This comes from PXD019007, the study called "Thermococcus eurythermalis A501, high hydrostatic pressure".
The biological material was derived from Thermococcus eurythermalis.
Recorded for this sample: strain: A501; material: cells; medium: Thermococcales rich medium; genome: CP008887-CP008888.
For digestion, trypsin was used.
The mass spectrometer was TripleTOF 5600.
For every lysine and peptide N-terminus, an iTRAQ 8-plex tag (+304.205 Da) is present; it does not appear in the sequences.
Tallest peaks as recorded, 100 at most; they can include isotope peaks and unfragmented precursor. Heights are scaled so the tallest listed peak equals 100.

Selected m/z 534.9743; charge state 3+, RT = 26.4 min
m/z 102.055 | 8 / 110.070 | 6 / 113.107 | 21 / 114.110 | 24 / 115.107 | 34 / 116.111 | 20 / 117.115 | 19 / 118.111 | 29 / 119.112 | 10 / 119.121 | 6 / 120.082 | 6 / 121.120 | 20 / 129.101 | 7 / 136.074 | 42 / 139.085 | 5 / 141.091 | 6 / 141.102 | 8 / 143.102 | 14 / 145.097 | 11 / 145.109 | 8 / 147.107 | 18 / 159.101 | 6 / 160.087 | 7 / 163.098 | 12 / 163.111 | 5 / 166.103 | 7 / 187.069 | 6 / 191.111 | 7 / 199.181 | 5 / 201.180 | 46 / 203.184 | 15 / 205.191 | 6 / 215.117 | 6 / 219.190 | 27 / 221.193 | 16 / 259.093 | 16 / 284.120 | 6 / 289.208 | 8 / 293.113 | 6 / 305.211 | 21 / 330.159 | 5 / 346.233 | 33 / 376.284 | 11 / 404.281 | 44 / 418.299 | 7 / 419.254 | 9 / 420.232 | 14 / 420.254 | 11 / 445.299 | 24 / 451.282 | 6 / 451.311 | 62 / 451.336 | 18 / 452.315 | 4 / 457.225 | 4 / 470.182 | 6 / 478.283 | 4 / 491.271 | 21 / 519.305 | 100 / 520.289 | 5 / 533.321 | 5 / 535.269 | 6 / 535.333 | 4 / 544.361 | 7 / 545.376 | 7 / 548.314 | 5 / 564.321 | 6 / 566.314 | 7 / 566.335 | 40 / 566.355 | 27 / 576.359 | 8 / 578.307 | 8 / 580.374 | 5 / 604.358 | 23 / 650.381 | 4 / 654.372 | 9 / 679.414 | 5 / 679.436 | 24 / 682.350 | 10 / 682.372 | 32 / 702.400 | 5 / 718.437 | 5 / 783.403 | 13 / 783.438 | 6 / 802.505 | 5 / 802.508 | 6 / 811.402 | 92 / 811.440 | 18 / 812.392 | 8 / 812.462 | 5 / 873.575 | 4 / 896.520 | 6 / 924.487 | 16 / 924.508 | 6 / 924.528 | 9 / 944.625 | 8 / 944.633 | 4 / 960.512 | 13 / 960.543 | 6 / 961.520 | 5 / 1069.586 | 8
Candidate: VDYELLDK
Confidence: 99%
Bond coverage: 7 of 7 | Organism: Thermococcus eurythermalis | Order taken from the database: none
Ion assignments: 519.305 [b2], 811.402 [b4], 451.311 [y1], 404.281 [b1], 136.074 [imm. Y], 566.335 [y2], 115.107 [reporter], 682.372 [b3], 118.111 [reporter], 114.110 [reporter], 679.436 [y3], 305.211 [intact tag], 113.107 [reporter], 116.111 [reporter], 121.120 [reporter], 117.115 [reporter], 376.284 [a1], 119.112 [reporter], 654.372 [a3], 102.055 [imm. E], 119.121 [reporter], 924.508 [b5], 452.315 [y1 13C]